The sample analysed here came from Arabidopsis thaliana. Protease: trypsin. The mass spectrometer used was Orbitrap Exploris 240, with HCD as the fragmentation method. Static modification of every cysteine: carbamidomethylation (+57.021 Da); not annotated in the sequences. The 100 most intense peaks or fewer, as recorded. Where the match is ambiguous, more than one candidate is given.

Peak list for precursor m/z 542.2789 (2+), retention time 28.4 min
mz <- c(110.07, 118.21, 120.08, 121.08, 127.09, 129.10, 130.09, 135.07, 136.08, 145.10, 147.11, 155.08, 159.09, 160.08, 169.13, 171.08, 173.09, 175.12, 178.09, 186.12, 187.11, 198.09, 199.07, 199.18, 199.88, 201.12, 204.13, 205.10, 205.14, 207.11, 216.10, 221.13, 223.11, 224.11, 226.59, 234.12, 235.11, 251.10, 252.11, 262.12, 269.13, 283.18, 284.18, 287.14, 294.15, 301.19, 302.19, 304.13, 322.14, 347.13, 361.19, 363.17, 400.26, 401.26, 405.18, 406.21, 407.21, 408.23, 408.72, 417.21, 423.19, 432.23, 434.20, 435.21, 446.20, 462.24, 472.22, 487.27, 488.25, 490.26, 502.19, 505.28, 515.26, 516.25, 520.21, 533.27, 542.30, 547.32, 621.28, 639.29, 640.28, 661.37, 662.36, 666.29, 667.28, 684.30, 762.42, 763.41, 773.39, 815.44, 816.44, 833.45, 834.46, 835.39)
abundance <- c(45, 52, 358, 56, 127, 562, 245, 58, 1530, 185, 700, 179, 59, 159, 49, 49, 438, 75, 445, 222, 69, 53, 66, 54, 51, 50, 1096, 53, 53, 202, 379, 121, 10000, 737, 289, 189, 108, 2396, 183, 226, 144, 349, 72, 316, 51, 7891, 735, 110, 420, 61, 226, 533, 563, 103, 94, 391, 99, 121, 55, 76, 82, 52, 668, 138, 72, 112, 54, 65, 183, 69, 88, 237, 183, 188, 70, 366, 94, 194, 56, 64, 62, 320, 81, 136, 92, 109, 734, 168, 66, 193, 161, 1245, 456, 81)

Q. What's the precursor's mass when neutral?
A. That works out to 1082.543 Da: (m/z − 1.00728) × 2.

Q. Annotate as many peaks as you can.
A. y1 (147.11); y2 (204.13); y3 (301.19); y4 (400.26); y6 (661.37); y7 (762.42); y8 (833.45); b2 (251.10); b3 (322.14); b4 (423.19); b6 (684.30); y1-H2O (129.10); y1-NH3 (130.09); y2-H2O (186.12); y2-NH3 (187.11); y3-H2O (283.18); y8-H2O (815.44); y8-H2O++ (408.23); b3-H2O (304.13); b4-H2O (405.18); b5-NH3 (520.21); b6-H2O (666.29); b6-NH3 (667.28); a2 (223.11); a3 (294.15); parent-H2O++ (533.27); internal-PG-CO (127.09); internal-AT-CO (145.10); internal-PG (155.08); internal-AT (173.09); internal-TN-H2O (198.09); internal-YA-CO (207.11); internal-TN (216.10); internal-NF-CO (234.12); internal-YA (235.11); internal-NF (262.12); internal-ATN-H2O (269.13); internal-ATN (287.14); internal-NFV (361.19); internal-TNF (363.17); internal-ATNF (434.20); internal-TNFV (462.24); F immonium (120.08); Y immonium (136.08); y2 13C (205.14); a2 13C (224.11); b2 13C (252.11); y3-H2O 13C (284.18); y3 13C (302.19); y4 13C (401.26); internal-ATNF 13C (435.21); y8-H2O 13C (816.44); y8 13C (834.46)

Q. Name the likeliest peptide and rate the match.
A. SYATNFVPGK (prob. 0.99)